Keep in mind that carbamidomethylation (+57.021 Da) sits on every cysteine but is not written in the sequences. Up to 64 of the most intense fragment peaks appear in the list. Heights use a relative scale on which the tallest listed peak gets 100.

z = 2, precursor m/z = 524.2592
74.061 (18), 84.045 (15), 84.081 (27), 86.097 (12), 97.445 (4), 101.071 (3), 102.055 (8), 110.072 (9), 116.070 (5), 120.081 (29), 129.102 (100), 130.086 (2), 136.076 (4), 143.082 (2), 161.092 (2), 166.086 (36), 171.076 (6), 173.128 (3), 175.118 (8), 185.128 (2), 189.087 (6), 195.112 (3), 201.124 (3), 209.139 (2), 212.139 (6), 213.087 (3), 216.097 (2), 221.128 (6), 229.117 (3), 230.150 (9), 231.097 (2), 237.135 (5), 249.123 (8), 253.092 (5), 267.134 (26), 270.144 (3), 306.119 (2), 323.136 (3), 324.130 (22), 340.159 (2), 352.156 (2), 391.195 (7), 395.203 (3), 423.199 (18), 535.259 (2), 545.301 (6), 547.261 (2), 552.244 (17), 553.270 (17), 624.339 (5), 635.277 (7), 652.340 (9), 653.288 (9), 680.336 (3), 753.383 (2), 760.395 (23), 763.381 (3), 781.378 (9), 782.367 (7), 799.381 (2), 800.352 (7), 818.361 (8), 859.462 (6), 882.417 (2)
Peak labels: y1 (166.086), F immonium (120.081), K-NH3 immonium (84.081), y2 (267.134), int(ADH) (324.130), a1 (74.061), int(ADHV) (423.199), b5 (553.270), E-H2O immonium (84.045), b7 (781.378), H immonium (110.072), b2 (230.150), b6 (652.340), E immonium (102.055), y7 (818.361), y2-H2O (249.123), b7++ (391.195), y7-H2O (800.352), b2-H2O (212.139), b7-H2O (763.381), b8 (882.417), b5-H2O (535.259), a7 (753.383)
Shortlist:
  TKADHVETF | 98%
PTMs: none
Formula: C46H70N12O16
Theoretical neutral mass: 1046.5033 Da
Precursor mass error: +0.5 ppm
Cleavages seen: 5 of 8
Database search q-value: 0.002
Residues the ladder does not order: T1-K2, A3-H5

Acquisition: Protein cleavage by trypsin. Instrument of acquisition: Q Exactive Plus.